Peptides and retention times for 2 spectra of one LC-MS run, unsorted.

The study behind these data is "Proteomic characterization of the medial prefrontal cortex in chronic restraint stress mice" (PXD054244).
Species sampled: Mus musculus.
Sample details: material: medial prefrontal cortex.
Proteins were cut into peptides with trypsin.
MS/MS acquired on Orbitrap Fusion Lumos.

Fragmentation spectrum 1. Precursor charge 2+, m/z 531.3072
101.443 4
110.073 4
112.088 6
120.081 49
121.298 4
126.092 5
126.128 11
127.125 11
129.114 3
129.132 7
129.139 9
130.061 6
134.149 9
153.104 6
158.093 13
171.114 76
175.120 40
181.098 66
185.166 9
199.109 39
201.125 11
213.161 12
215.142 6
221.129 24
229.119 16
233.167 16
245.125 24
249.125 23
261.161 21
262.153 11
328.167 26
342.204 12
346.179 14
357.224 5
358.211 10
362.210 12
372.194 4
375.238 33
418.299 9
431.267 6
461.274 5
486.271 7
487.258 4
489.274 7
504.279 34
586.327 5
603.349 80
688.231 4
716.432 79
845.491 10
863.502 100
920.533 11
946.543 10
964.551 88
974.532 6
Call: PTFLVELSR (near certain)
Ions assigned: y1 (175.120), y2 (262.153), y3 (375.238), y4 (504.279), y5 (603.349), y6 (716.432), y7 (863.502), y8 (964.551), b2 (199.109), b3 (346.179), y1-NH3 (158.093), y2-NH3 (245.125), y3-H2O (357.224), y3-NH3 (358.211), y4-H2O (486.271), y4-NH3 (487.258), y5-NH3 (586.327), y7-H2O (845.491), y8-H2O (946.543), b2-H2O (181.098), b3-H2O (328.167), a2 (171.114), int(LV-CO) (185.166), int(LS) (201.125), int(LV) (213.161), int(TF-CO) (221.129), int(VE) (229.119), int(FL-CO) (233.167), int(TF) (249.125), int(FL) (261.161), int(LVE) (342.204), int(TFL) (362.210), int(FLVE) (489.274), R-NH3 immonium (112.088), F immonium (120.081), R immonium (129.114)
Recorded at 59.0 min

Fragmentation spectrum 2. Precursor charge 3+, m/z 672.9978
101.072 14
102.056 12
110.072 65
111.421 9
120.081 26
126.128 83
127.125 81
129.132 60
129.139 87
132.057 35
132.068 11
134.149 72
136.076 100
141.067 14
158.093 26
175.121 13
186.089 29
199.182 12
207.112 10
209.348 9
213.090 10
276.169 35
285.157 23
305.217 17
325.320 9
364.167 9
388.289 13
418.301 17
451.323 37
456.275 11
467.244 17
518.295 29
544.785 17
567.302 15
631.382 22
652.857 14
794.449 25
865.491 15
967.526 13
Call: NAVNMQETYTAYLIETR (near certain)
Ions assigned: y1 (175.121), y2 (276.169), y4 (518.295), y5 (631.382), y6 (794.449), y7 (865.491), b2 (186.089), b3 (285.157), a2 (158.093), Q immonium (101.072), E immonium (102.056), Y immonium (136.076)
Recorded at 45.6 min